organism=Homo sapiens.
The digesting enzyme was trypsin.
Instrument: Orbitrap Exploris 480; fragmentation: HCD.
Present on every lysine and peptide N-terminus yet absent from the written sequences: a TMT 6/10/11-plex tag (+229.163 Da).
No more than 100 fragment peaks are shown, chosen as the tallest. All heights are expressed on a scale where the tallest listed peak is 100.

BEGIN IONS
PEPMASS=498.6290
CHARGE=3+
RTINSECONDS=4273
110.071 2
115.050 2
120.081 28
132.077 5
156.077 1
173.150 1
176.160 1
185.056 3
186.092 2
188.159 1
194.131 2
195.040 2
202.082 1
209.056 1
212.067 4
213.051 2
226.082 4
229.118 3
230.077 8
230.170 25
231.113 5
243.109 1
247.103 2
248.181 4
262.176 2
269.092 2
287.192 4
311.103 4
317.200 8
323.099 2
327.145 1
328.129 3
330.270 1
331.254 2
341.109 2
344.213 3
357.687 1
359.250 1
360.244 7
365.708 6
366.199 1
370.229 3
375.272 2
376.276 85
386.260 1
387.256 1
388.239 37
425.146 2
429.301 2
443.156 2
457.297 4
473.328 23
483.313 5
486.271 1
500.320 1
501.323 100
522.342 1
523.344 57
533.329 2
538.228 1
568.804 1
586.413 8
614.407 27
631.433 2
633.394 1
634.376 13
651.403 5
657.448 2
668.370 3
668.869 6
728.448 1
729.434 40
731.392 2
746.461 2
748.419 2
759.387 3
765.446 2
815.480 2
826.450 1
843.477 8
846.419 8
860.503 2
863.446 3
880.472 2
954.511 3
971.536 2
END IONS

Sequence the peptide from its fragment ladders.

Neutral precursor mass: 1492.865 Da, from m/z 498.6290 at charge 3+.

y ions read from the C-terminal end; the starting point is water plus a proton (19.018):
y1 376.276: +357.258 = K(+229.16)
y2 523.344: +147.068 = F
y3 651.403: +128.059 = Q
y4 765.446: +114.043 = N
y5 880.472: +115.026 = D
MH+ - last y ion: 613.40 = an unassigned stretch

b ladder, read from the N-terminal end, beginning with a proton (1.007):
b1 287.192: +286.185 = G with the terminal +229.16
b2 388.239: +101.047 = T
b3 501.323: +113.084 = L/I
b4 614.407: +113.084 = L/I
b5 729.434: +115.027 = D
b6 843.477: +114.043 = N
b7 971.536: +128.059 = Q
The last b ion falls 504.33 short of MH+ minus water, which corresponds to a gap, perhaps F + K(+229.16)

GTLIDNQFK is the matched peptide, and its calculated mass is 1492.866 Da. The steps do not tell L from I, so the letters chosen there are not shown by the ladders.

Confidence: 0.99
Peak identities: 376.276 y1, 523.344 y2, 262.176 y2 2+, 651.403 y3, 765.446 y4, 880.472 y5, 287.192 b1, 388.239 b2, 501.323 b3, 614.407 b4, 729.434 b5, 843.477 b6, 971.536 b7, 359.250 y1-NH3, 633.394 y3-H2O, 634.376 y3-NH3, 748.419 y4-NH3, 863.446 y5-NH3, 370.229 b2-H2O, 483.313 b3-H2O, 826.450 b6-NH3, 954.511 b7-NH3, 360.244 a2, 473.328 a3, 586.413 a4, 815.480 a6, 202.082 internal DN-CO, 229.118 internal ID, 230.077 internal DN, 243.109 internal NQ, 120.081 Imm-F, 230.170 intact tag